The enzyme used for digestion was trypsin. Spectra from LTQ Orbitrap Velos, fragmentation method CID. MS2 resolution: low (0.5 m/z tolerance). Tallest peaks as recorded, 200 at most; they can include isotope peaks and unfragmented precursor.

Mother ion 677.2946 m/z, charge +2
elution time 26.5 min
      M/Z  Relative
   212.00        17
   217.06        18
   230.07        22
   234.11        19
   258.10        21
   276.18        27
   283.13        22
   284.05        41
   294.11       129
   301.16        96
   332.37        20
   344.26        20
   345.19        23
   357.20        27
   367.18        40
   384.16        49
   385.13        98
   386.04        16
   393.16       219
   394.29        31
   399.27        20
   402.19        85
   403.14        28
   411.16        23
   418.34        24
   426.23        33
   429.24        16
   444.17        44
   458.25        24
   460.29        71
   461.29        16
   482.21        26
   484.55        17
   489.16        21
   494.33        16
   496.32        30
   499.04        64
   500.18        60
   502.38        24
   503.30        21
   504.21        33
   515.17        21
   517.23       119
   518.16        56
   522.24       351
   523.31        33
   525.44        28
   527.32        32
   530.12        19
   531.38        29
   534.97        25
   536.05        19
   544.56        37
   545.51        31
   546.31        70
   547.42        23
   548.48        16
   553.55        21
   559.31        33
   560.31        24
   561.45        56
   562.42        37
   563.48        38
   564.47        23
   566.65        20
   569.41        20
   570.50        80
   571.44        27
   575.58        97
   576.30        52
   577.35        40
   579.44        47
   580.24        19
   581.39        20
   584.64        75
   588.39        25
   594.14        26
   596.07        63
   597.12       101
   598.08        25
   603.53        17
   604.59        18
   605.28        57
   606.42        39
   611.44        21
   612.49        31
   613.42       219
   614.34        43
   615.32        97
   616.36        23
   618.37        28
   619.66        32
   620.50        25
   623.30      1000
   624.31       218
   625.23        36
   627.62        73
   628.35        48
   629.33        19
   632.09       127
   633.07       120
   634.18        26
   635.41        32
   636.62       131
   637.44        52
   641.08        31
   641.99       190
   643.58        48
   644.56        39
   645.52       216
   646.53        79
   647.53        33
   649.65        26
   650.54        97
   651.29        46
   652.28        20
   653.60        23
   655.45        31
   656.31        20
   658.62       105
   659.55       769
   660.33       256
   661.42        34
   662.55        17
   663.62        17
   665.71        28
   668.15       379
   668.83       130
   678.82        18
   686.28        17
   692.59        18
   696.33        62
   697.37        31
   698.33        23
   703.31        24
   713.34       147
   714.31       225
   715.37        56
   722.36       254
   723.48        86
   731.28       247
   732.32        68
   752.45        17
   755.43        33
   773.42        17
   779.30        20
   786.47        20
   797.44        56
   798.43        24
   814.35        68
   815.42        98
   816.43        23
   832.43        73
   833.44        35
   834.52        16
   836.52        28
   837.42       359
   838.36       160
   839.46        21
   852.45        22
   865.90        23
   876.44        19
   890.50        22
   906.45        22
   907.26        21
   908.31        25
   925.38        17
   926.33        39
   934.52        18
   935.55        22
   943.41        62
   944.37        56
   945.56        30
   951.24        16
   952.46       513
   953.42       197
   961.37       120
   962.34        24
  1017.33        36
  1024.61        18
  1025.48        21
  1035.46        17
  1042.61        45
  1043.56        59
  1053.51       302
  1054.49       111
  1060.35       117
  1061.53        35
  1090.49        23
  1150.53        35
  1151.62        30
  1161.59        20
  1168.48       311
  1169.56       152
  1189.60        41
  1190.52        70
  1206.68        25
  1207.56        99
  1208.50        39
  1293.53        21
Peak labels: 294.11 = y2; 393.16 = y3; 522.24 = y4; 623.30 = y5; 722.36 = y6; 837.42 = y7; 952.46 = y8; 1053.51 = y9; 1168.48 = y10; 641.99 = y11++; 301.16 = b3; 402.19 = b4; 517.23 = b5; 632.09 = b6; 731.28 = b7; 961.37 = b9; 1060.35 = b10; 1207.56 = b11; 504.21 = y4-H2O; 605.28 = y5-H2O; 1150.53 = y10-H2O; 283.13 = b3-H2O; 284.05 = b3-NH3; 384.16 = b4-H2O; 385.13 = b4-NH3; 713.34 = b7-H2O; 714.31 = b7-NH3; 814.35 = b8-H2O; 489.16 = a5; 668.15 = precursor-H2O++; 386.04 = b4-NH3 isotope; 394.29 = y3 isotope; 403.14 = b4 isotope; 518.16 = b5 isotope; 523.31 = y4 isotope; 624.31 = y5 isotope; 715.37 = b7-NH3 isotope; 723.48 = y6 isotope; 732.32 = b7 isotope; 838.36 = y7 isotope; 953.42 = y8 isotope; 962.34 = b9 isotope; 1054.49 = y9 isotope; 1061.53 = b10 isotope; 1151.62 = y10-H2O isotope; 1169.56 = y10 isotope; 1208.50 = b11 isotope
What it could be:
  ANDTDDVTEVM(+15.99)K (99%)
Chemical formula: C53H88N14O25S; Mass error: -1.4 ppm; Share of listed intensity explained: 51%; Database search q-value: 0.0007; Precursor neutral mass: 1352.575 Da